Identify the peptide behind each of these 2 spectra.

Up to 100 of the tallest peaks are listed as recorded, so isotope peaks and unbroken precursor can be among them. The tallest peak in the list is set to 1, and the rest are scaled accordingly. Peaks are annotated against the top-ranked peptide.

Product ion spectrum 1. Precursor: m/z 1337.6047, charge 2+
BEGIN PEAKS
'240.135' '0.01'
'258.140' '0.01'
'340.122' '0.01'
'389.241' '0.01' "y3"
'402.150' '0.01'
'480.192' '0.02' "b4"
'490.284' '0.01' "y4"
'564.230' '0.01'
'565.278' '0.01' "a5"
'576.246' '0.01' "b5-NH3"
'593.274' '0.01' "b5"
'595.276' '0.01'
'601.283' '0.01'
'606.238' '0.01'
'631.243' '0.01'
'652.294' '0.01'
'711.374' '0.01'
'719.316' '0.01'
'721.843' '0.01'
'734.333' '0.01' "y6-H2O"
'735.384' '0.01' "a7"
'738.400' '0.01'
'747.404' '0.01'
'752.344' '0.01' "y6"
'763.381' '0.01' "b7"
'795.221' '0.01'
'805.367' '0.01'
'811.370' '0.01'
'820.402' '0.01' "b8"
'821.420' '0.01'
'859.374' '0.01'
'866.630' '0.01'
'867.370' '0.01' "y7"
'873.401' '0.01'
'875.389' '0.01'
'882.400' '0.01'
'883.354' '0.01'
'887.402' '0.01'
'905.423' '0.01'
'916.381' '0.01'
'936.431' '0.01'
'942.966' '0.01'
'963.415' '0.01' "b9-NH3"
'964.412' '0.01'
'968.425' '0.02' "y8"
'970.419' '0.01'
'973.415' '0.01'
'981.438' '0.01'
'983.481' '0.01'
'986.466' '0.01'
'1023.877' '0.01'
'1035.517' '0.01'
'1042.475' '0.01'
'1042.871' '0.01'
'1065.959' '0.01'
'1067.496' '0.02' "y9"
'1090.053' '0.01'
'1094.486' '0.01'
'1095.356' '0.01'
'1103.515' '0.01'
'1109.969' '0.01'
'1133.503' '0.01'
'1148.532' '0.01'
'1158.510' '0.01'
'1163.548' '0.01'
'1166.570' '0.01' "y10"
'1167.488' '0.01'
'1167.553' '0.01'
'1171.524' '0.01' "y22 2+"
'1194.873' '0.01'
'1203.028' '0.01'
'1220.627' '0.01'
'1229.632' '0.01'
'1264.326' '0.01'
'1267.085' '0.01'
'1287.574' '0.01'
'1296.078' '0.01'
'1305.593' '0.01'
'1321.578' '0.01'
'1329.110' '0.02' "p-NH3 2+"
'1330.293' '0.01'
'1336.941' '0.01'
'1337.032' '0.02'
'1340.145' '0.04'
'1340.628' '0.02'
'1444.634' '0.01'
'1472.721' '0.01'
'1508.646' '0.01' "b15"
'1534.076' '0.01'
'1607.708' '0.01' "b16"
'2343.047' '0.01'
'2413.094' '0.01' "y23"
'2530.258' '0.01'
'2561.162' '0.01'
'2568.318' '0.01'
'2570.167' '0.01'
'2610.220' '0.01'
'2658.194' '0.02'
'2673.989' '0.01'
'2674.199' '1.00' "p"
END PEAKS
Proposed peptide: NFAM(+15.99)IGLGC(+57.02)GEGGEVVVTDM(+15.99)DTIEK (good, 90%)
Protein: Ubiquitin-like modifier-activating enzyme 1 (Uba1, Q02053)
Position in protein: 486-510
Stretches of unproven order: N1-F2, G6-L7, C9-V15, M20-D21, I23-K25

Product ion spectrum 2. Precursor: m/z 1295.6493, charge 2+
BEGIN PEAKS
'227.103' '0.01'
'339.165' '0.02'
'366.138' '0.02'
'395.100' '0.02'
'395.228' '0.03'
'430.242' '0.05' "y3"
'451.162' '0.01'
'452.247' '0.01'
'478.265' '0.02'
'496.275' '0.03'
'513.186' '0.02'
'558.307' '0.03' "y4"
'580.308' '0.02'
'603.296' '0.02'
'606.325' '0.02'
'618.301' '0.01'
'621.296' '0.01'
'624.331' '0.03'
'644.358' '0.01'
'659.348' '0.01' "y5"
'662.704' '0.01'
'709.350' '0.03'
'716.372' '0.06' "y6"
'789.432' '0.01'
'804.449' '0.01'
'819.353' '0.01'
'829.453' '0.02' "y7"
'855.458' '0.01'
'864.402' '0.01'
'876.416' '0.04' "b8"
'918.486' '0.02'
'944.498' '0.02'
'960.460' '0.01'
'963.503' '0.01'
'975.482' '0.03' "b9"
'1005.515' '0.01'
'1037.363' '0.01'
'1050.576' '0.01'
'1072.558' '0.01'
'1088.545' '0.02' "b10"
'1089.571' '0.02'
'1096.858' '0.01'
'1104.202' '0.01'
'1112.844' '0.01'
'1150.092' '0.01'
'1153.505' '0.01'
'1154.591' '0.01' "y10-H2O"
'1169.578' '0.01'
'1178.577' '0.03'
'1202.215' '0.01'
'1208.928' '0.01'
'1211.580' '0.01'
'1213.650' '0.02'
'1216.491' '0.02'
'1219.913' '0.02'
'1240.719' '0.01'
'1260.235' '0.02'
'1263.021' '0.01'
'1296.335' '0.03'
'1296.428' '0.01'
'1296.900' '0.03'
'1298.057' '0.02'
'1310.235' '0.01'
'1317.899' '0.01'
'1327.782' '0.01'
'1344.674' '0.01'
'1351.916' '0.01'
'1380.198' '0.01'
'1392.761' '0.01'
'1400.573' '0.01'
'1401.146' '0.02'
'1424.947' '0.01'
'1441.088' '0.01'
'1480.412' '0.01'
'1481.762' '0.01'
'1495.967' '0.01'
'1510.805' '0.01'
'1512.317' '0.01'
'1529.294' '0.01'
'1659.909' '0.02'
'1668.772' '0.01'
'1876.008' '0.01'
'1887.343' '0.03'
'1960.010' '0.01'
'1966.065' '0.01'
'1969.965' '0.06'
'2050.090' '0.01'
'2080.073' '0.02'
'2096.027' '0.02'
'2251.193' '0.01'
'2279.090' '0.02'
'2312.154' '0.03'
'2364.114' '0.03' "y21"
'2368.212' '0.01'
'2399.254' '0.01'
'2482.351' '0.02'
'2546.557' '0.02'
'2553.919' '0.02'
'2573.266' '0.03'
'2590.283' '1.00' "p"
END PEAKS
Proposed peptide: LISSSSDWVLGC(+57.02)IEDVLGTQPWK (good, 90%)
Protein: DNA helicase B (Helb, Q6NVF4)
Position in protein: 221-243
Stretches of unproven order: S3-W8, G11-V16, P21-K23

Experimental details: The sample analysed here came from Mus musculus. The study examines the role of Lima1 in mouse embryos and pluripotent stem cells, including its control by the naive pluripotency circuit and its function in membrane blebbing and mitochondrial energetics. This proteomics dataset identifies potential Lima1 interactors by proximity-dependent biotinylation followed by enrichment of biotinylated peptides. Proteins were cut into peptides with trypsin. Tandem mass spectra were obtained on timsTOF Pro. These are deconvoluted peaks, so an ion of higher charge, the precursor included, can appear at its 1+ m/z.